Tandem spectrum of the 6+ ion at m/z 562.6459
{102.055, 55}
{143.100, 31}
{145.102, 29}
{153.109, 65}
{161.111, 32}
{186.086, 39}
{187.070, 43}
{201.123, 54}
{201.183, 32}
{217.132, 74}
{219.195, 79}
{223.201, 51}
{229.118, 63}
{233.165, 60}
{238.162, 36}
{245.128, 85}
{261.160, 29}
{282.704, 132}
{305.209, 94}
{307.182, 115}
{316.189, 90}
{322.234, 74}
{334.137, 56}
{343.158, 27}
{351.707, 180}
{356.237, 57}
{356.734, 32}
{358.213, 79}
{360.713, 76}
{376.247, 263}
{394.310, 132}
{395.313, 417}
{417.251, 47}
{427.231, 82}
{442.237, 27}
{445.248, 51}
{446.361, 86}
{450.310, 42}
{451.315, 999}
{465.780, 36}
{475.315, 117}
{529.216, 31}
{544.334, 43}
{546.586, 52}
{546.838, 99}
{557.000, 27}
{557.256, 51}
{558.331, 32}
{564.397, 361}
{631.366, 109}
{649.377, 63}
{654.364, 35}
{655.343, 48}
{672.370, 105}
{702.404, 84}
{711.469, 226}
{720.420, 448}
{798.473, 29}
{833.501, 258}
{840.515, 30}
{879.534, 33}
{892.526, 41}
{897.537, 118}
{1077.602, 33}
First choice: (itraq8)-AVSSALPFLSINPTSGVDLDNAGEFLK(itraq8) (probable)
Theoretical neutral mass: 3369.8281 Da | Explained intensity: 65% | Bond coverage: 10 of 26 | From protein: 2-dehydro-3-deoxy-phosphogluconate aldolase (PTTT1_LOCUS46419, A0A8J9XBQ2) | Location: 181-207 | Organism: Phaeodactylum tricornutum | Measured neutral mass: 3369.832 Da
Annotated peaks:
{102.055, 55} "immonium E"
{143.100, 31} "?"
{145.102, 29} "?"
{153.109, 65} "?"
{161.111, 32} "?"
{186.086, 39} "NA internal"
{187.070, 43} "GE internal"
{201.123, 54} "LS internal"
{201.183, 32} "?"
{217.132, 74} "PF-CO internal"
{219.195, 79} "?"
{223.201, 51} "?"
{229.118, 63} "DL internal"
{233.165, 60} "FL-CO internal"
{238.162, 36} "?"
{245.128, 85} "PF internal"
{261.160, 29} "FL internal"
{282.704, 132} "y(2)++"
{305.209, 94} "tag ion"
{307.182, 115} "?"
{316.189, 90} "?"
{322.234, 74} "?"
{334.137, 56} "GEF internal"
{343.158, 27} "LDN internal"
{351.707, 180} "?"
{356.237, 57} "y(3)++"
{356.734, 32} "?"
{358.213, 79} "LPF internal"
{360.713, 76} "?"
{376.247, 263} "b(1)"
{394.310, 132} "?"
{395.313, 417} "?"
{417.251, 47} "?"
{427.231, 82} "?"
{442.237, 27} "?"
{445.248, 51} "?"
{446.361, 86} "?"
{450.310, 42} "?"
{451.315, 999} "y(1)"
{465.780, 36} "?"
{475.315, 117} "b(2)"
{529.216, 31} "?"
{544.334, 43} "b(3)-H2O"
{546.586, 52} "?"
{546.838, 99} "?"
{557.000, 27} "?"
{557.256, 51} "PTSGVD internal"
{558.331, 32} "?"
{564.397, 361} "y(2)"
{631.366, 109} "b(4)-H2O"
{649.377, 63} "b(4)"
{654.364, 35} "?"
{655.343, 48} "?"
{672.370, 105} "PFLSIN internal"
{702.404, 84} "b(5)-H2O"
{711.469, 226} "y(3)"
{720.420, 448} "b(5)"
{798.473, 29} "?"
{833.501, 258} "b(6)"
{840.515, 30} "y(4)"
{879.534, 33} "y(5)-H2O"
{892.526, 41} "?"
{897.537, 118} "y(5)"
{1077.602, 33} "?"

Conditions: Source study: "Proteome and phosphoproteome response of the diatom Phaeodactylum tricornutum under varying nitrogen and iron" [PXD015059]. The material is from Phaeodactylum tricornutum. Experimental condition: material: cells. Proteins were cut into peptides with trypsin. Instrument: LTQ Orbitrap Velos.